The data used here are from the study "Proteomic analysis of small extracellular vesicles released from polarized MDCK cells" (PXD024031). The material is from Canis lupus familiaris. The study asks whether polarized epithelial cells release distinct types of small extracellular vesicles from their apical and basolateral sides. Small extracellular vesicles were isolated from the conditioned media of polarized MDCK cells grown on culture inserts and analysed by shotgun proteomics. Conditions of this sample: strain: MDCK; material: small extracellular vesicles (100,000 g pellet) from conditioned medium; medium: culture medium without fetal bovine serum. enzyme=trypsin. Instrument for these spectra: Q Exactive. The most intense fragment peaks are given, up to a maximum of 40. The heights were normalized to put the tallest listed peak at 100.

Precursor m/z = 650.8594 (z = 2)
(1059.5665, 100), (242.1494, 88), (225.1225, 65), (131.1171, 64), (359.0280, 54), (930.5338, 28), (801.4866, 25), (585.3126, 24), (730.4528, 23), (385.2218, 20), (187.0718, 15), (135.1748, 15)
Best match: LQEEATLLQQK (fairly high, 90%)
Theoretical neutral mass: 1299.7034 Da
Precursor mass error: +0.6 ppm
Share of listed intensity explained: 72%
Bond coverage: 4 of 10
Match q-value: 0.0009
Stretches of unproven order: L1-Q2, T6-K11
Marked peaks: {"225.1225": "b2-NH3", "242.1494": "b2", "385.2218": "y3-H2O", "585.3126": "y10-H2O++", "730.4528": "y6", "801.4866": "y7", "930.5338": "y8", "1059.5665": "y9"}